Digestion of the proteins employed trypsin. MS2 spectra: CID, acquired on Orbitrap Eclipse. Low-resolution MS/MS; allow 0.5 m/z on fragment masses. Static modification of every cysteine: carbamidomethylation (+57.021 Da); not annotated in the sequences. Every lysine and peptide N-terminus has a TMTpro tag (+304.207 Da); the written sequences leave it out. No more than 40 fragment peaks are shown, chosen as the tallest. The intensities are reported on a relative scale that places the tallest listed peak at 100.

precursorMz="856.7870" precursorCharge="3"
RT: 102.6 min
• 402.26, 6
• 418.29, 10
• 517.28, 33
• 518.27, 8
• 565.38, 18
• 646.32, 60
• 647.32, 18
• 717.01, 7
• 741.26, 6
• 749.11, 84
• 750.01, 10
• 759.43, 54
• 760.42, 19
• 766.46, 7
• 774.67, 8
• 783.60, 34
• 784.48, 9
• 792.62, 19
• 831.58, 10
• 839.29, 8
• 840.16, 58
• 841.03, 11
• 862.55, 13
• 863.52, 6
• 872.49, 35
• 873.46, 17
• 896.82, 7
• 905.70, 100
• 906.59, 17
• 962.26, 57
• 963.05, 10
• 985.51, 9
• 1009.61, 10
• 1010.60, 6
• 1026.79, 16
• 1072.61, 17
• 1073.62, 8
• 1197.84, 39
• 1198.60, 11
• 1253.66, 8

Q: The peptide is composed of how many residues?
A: Peptide length = 19 residues.

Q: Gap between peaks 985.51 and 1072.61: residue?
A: Delta = 87.10; match: serine (S) (residue mass 87.03).

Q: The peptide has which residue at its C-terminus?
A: Arginine (R).

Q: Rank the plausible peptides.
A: LFPTVFDENESLLLEDNIR
Est. probability: 0.99

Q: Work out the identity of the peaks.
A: 402.26 [y3]; 418.29 [b1]; 517.28 [y4]; 518.27 [y4 13C]; 565.38 [b2]; 646.32 [y5]; 647.32 [y5 13C]; 741.26 [y6-H2O]; 749.11 [b10²⁺]; 759.43 [y6]; 760.42 [y6 13C]; 783.60 [b11-H2O²⁺]; 792.62 [b11²⁺]; 840.16 [b12-H2O²⁺]; 862.55 [b5]; 863.52 [b5 13C]; 872.49 [y7]; 873.46 [y7 13C]; 905.70 [b13²⁺]; 962.26 [b14²⁺]; 985.51 [y8]; 1009.61 [b6]; 1010.60 [b6 13C]; 1026.79 [b15²⁺]; 1072.61 [y9]; 1073.62 [y9 13C]; 1197.84 [b18²⁺]; 1253.66 [b8]

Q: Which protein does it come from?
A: Ceruloplasmin (CP, P00450), residues 580 to 598.

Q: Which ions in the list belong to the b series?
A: b1, b2, b5, b6, b8, b10, b11, b13, b14, b15 and b18.